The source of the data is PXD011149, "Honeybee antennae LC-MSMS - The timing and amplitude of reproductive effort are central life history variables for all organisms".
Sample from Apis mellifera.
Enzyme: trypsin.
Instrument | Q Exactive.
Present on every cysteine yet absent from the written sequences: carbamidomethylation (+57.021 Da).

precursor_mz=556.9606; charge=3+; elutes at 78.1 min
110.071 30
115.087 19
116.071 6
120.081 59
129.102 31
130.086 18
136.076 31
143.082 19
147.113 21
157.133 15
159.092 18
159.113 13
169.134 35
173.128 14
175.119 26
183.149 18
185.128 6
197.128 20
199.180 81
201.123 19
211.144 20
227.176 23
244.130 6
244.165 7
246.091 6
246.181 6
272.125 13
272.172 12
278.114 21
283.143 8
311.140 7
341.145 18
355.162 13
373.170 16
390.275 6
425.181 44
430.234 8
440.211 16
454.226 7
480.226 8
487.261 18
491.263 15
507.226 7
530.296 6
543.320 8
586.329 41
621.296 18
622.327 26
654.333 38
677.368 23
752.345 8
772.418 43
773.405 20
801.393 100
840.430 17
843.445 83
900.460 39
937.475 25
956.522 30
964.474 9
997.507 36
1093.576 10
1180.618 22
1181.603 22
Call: ISVDGVTPVFYNMVK - 99%
Modifications: none | Chemical formula: C77H121N17O22S | Matched intensity: 38% | Backbone bonds with an ion: 8 of 14 | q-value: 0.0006 | Neutral mass: 1667.860 Da
What each peak is: y1 at 147.113, y2 at 246.181, y4 at 491.263, y5 at 654.333, y6 at 801.393, y7 at 900.460, y8 at 997.507, b2 at 201.123, y1-H2O at 129.102, y1-NH3 at 130.086, y10-NH3 at 1180.618, b5-H2O at 454.226, a2 at 173.128, internal VDG at 272.125, internal DGVT at 373.170, internal FYN at 425.181, internal PVFYNM at 752.345, imm. F at 120.081, imm. Y at 136.076